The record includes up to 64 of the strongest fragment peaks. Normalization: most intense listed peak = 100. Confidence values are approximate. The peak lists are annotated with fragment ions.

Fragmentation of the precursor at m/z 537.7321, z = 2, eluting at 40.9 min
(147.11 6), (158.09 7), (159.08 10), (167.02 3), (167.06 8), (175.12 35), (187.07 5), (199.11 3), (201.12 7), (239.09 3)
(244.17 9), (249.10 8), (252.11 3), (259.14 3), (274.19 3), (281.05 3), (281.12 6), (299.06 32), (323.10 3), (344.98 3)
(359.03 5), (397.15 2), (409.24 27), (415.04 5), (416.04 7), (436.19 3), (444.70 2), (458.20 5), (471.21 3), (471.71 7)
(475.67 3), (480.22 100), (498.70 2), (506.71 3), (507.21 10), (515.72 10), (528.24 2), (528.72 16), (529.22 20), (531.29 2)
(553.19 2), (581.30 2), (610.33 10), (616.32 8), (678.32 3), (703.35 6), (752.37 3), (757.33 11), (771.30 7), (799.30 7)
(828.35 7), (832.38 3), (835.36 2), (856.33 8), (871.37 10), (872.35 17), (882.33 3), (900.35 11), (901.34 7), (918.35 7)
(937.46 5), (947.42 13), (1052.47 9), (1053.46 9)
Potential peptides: none found
Observed mass: 1073.450 Da

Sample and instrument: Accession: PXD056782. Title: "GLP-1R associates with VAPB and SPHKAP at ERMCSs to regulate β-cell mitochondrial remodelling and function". The sample analysed here came from Rattus norvegicus. Recorded for this sample: material: beta cell line (insulinoma cells); extract: anti-FLAG co-immunoprecipitate, on-bead tryptic digest. Protein digestion was performed with trypsin. Fragment spectra were generated by HCD and measured on Q Exactive.